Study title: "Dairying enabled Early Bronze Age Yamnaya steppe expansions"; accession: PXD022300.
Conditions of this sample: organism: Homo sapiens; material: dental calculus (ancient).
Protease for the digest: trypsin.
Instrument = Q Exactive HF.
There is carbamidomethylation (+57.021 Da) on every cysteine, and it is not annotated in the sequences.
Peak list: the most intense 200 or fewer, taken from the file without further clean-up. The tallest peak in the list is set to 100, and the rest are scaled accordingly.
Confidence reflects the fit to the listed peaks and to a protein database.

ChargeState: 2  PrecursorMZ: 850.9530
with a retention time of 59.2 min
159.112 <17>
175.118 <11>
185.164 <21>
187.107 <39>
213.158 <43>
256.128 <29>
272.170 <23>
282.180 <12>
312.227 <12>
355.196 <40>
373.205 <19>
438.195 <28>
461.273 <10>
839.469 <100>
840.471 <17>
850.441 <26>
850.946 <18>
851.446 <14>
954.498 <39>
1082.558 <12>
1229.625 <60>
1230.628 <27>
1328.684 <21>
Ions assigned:
y1 +R 175.12
y2 +P 272.17
y8 839.47
y9 +D 954.50
y10 +Q 1082.56
y11 +F 1229.63
y12 +V 1328.68
b2 +SV 187.11
b4 +SV 373.21
b3-H2O 256.13
b4-H2O 355.20
a2 159.11
precursor²⁺ 850.95
y8 iso1 840.47
precursor²⁺ iso1 851.45
y11 iso1 1230.63
Putative peptide: SVSVVFQDPATALNPR
Confidence: high
Formula: C75H121N21O24
Calculated monoisotopic mass: 1699.8893 Da
Precursor mass error: +1.2 ppm
Explained intensity: 76%
Bonds covered: 8 of 15
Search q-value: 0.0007